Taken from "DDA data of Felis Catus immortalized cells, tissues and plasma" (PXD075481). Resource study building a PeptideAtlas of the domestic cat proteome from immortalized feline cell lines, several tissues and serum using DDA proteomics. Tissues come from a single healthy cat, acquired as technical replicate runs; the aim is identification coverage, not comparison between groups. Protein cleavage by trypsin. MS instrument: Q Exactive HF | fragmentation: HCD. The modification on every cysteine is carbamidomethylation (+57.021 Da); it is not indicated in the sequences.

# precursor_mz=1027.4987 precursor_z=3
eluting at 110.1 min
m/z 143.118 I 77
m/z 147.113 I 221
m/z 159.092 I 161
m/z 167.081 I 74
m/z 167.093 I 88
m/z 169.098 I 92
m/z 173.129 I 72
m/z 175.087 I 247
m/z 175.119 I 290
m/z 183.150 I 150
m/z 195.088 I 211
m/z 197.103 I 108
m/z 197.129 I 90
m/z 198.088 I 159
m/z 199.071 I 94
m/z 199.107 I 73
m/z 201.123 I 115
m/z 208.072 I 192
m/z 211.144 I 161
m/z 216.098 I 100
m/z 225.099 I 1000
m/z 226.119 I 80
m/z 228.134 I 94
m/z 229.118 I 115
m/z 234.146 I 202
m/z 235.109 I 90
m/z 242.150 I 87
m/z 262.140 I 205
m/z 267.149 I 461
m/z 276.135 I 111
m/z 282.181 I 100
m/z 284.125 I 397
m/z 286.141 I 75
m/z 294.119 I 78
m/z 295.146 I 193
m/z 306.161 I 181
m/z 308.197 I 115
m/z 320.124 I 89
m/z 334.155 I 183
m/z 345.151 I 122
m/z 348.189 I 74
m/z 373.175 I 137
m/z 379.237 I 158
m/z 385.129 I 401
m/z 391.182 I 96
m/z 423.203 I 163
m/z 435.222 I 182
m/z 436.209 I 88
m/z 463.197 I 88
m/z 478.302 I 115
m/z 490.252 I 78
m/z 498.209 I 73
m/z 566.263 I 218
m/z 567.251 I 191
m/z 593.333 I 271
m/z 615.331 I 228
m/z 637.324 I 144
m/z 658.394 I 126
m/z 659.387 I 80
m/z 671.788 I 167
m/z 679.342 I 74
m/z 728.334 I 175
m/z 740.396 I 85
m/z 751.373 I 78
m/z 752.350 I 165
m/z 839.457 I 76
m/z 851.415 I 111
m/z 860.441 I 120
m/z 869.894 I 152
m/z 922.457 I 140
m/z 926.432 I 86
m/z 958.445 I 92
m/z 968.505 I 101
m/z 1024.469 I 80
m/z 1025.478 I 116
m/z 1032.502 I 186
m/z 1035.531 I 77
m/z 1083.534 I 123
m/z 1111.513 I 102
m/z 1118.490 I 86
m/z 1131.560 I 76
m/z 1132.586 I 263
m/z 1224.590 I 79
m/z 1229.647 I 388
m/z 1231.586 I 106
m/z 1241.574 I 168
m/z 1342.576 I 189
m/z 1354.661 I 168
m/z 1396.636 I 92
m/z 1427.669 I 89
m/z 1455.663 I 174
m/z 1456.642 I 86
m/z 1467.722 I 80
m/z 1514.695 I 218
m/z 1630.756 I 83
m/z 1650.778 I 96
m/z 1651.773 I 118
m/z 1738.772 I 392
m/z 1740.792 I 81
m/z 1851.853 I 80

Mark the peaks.
y1 147.113
a2 197.103
b2 225.099
y2 262.140
int(LPA) 282.181
b5-18^2 284.125
int(AVD) 286.141
int(LPP) 308.197
y3-18 373.175
int(PPLA) 379.237
b3 385.129
y3 391.182
int(PPLAV) 478.302
y4 490.252
b4 498.209
int(PPLAVD) 593.333
y11^2 615.331
y5 637.324
b11^2 671.788
b12^2 728.334
y6 752.350
y7 851.415
b15^2 869.894
y8 922.457
b16^2 926.432
y9 1035.531
y10 1132.586
y11 1229.647
b11 1342.576
a12 1427.669
b12 1455.663
b26^2 1467.722
b15 1738.772
b16 1851.853

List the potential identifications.
SHCISEVERDELPADLPPLAVDFVEDK [near certain, 99%]
Apparently also in the isolation window: FFQSFGDLSSADAIMSNSK (2+, m/z 1026.48): y2 234.146, b2 295.146, y3 348.189, b3 423.203, y4 435.222, y5 566.263, y6 679.342